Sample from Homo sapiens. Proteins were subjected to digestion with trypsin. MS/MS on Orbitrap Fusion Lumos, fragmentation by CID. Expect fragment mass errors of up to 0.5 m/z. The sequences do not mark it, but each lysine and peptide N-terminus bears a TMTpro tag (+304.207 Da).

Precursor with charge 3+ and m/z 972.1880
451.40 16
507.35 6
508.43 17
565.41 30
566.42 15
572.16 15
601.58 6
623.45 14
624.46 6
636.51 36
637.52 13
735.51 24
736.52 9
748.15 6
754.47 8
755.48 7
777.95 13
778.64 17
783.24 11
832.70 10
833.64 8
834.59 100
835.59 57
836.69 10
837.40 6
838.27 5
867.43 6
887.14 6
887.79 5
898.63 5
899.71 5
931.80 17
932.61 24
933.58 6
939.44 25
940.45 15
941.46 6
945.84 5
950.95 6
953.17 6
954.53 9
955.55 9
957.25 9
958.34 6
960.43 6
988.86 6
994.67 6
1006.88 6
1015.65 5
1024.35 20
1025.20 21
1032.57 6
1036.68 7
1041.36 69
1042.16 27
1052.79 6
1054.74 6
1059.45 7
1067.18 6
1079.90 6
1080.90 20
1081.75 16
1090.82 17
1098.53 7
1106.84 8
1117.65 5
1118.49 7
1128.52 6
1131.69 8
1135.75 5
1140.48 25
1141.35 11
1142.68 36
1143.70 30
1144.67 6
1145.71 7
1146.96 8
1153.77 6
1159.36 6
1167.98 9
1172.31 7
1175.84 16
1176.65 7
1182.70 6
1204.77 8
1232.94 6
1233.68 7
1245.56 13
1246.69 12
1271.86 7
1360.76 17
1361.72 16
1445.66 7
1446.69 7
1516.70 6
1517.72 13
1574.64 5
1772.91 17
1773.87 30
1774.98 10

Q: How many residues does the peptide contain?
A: Length: 20 residues.

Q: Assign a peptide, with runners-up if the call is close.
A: PAYVVPWQDPWEPFYVAGGK
Conf.: 0.99
Also possible: none in contention

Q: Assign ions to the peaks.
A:
* 451.40 = y1
* 508.43 = y2
* 565.41 = y3
* 636.51 = y4
* 898.63 = y6
* 1142.68 = y8
* 572.16 = y8++
* 1271.86 = y9
* 777.95 = y11++
* 1041.36 = y15++
* 834.59 = b5
* 1117.65 = b7
* 623.45 = b8++
* 1360.76 = b9
* 1772.91 = b12
* 887.14 = b12++
* 1175.84 = b17++
* 735.51 = y5 or b4
* 1090.82 = y16++ or b15++
* 1140.48 = y17++ or b16++
* 566.42 = y3 M+1
* 637.52 = y4 M+1
* 1143.70 = y8 M+1
* 1361.72 = b9 M+1

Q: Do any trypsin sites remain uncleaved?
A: None present.

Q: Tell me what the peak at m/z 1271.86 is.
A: m/z 1271.86 represents y9, namely the last 9 residues (EPFYVAGGK), charge 1+.

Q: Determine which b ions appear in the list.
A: b5, b7, b8, b9, b12 and b17.

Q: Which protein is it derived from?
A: Beta-1,4-glucuronyltransferase 1 (B4GAT1, O43505), residues 315 to 334.